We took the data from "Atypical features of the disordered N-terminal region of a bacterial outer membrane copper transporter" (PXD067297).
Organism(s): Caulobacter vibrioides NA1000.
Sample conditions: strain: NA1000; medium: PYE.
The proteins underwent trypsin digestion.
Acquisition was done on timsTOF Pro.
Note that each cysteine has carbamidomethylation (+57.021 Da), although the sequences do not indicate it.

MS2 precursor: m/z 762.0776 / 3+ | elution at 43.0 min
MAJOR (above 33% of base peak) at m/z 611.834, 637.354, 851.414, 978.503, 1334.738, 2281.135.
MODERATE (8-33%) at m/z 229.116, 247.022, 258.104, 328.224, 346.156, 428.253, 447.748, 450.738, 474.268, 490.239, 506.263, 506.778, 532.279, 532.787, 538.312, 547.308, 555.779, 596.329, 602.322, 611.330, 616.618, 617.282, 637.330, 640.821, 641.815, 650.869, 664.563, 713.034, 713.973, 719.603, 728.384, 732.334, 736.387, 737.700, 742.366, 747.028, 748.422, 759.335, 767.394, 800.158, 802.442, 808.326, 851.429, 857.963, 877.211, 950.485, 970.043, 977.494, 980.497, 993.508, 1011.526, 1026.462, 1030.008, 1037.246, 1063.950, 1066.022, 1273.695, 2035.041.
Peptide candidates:
1. RVNLTDPSQPLLVDYVKPTE (90%)
Modifications: none
Chemical formula: C102H166N26O33
Intensity explained: 33%
Backbone bonds with an ion: 6 of 19
Organism: Caulobacter vibrioides
Specificity: one end was not made by the enzyme
Stretches of unproven order: R1-Q9, P10-L11, Y15-K17, P18-E20
What each peak is:
346.16	y3
736.39	y6
851.41	y7
950.49	y8
532.28	y9 2+
1273.70	y11
637.35	y11 2+
1011.53	b9
506.26	b9 2+
611.33	b11 2+
1334.74	b12
970.04	b17 2+
229.12	y4-NH3 2+
993.51	b9-H2O
602.32	b11-H2O 2+
428.25	int VNLT